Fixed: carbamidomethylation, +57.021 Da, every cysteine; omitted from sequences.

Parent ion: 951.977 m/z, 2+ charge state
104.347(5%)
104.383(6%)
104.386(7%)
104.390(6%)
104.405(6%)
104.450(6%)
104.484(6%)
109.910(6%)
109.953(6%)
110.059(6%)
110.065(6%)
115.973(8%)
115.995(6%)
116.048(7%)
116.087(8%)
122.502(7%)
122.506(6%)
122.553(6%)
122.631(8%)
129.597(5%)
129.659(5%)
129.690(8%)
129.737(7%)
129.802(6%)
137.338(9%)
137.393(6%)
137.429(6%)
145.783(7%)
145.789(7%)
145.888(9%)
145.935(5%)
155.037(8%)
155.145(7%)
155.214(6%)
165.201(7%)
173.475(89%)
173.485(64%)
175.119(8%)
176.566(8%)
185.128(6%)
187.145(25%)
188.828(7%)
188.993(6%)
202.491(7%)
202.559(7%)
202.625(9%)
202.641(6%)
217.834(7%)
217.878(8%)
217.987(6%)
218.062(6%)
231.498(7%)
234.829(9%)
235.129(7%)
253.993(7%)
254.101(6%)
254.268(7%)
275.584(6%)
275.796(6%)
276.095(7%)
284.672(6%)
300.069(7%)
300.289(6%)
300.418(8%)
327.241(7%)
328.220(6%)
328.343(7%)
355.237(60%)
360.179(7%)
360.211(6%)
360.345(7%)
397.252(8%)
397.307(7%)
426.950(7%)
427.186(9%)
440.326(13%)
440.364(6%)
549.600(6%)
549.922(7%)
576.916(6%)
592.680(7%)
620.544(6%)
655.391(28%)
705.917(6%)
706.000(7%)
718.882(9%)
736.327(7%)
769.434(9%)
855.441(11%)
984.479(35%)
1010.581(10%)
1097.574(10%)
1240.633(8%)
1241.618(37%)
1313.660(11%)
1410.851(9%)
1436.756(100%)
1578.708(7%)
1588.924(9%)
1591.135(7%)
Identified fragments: {"y1 +R": 175.119, "y7": 855.441, "y8 +E": 984.479, "y9 +I": 1097.574, "y11 +GS": 1241.618, "a2": 187.145}
Match: TITSSTAGSIEFTGLFDR
Posterior probability: 90%
Chemical formula: C83H131N21O30
Matched intensity: 12%
Cleavages seen: 5 of 17
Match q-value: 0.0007
Residues whose order the peaks leave open: T1-A7, G8-S9, F12-D17

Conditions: The sample under study is from Nitratidesulfovibrio vulgaris str. Hildenborough. Recorded for this sample: strain: Hildenborough DSM 644; material: whole cell pellet; treatment: no sulfamethoxazole; dose: 0 µM; medium: hydrogen, acetate, sulfate; time: day 31, late stationary phase; extract: tryptic digest of crude extract. Protein digestion was performed with trypsin. Acquisition: HCD on Orbitrap Fusion.